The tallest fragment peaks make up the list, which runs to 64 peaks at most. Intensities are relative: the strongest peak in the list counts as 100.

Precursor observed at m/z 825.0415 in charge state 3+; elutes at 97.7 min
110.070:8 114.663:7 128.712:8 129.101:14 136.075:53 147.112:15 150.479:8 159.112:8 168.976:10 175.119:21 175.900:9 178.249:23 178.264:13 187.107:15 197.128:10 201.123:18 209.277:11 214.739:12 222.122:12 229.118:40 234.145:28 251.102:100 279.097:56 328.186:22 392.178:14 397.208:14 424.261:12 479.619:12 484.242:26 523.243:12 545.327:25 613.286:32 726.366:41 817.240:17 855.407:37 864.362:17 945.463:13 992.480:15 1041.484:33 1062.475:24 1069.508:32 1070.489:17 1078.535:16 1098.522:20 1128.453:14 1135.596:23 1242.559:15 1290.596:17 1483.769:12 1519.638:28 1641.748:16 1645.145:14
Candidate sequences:
  DYLYTLHDYGYDVEIESYSK	confident
Chemical formula: C114H157N23O39
Error: +0.7 ppm
Intensity explained: 54%
Bonds covered: 11 of 19
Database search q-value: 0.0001
Precursor neutral mass: 2472.103 Da
Stretches of unproven order: D1-Y2, Y4-Y11
Annotation:
251.102	a2
279.097	b2
136.075	imm. Y
726.366	y6
229.118	internal VE
855.407	y7
1041.484	y17^2
613.286	y5
1069.508	y9
234.145	y2
1519.638	b12
484.242	y4
201.123	internal VE-CO
147.112	y1
397.208	y3
129.101	y1-H2O
392.178	b3
110.070	imm. H

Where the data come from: The sample: organism: Saccharomyces cerevisiae. Protease used: trypsin. Precursors were fragmented using HCD.